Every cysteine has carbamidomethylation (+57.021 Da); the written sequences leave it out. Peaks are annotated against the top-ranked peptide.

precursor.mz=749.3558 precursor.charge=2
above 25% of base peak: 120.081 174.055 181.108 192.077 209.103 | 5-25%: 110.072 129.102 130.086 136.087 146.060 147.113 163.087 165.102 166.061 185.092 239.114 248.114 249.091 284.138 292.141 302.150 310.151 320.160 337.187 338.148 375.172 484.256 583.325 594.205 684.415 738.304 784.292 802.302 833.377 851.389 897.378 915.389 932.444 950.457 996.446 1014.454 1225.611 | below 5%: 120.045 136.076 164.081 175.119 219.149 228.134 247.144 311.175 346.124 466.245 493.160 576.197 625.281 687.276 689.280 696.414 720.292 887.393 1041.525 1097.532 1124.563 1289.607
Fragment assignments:
| m/z | ion |
|---|---|
| 147.113 | y1 +K |
| 337.187 | y2 +W(kyn) |
| 484.256 | y3 +F |
| 583.325 | y4 +V |
| 696.414 | y5 +I |
| 1041.525 | y8 +TED |
| 1289.607 | y10 +TM(ox) |
| 209.103 | b2 +AH |
| 310.151 | b3 +T |
| 687.276 | b6 +M(ox)TE |
| 802.302 | b7 +D |
| 915.389 | b8 +I |
| 1014.454 | b9 +V |
| 129.102 | y1-H2O |
| 130.086 | y1-NH3 |
| 320.160 | y2-NH3 |
| 466.245 | y3-H2O |
| 1124.563 | y9-CH4SO |
| 1225.611 | y10-CH4SO |
| 292.141 | b3-H2O |
| 738.304 | b7-CH4SO |
| 784.292 | b7-H2O |
| 851.389 | b8-CH4SO |
| 897.378 | b8-H2O |
| 950.457 | b9-CH4SO |
| 996.446 | b9-H2O |
| 1097.532 | b10-CH4SO |
| 181.108 | a2 |
| 887.393 | a8 |
| 219.149 | internal-VF-CO |
| 239.114 | internal-HT |
| 247.144 | internal-VF |
| 249.091 | internal-TM(ox) |
| 338.148 | internal-FW(kyn) |
| 346.124 | internal-TED |
| 493.160 | internal-M(ox)TED |
| 110.072 | immonium H |
| 120.081 | immonium F |
Sequence: AHTM(ox)TEDIVFW(kyn)K
Match confidence: probable
Mods: oxidation on M4 and oxidation to kynurenine on W11
Calculated monoisotopic mass: 1496.6970 Da
Share of listed intensity explained: 69%
Cleavages seen: 9 of 11
Measured neutral mass: 1496.697 Da

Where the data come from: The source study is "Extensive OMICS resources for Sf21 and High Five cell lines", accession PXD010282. Organisms in this study: Spodoptera frugiperda and Trichoplusia ni. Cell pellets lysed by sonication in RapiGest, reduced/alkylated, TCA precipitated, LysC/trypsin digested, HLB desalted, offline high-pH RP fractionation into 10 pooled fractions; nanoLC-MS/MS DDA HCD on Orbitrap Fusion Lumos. Proteolysis was carried out with trypsin. The peak lists were processed by MaxQuant, which moves fragments of known charge to their 1+ m/z.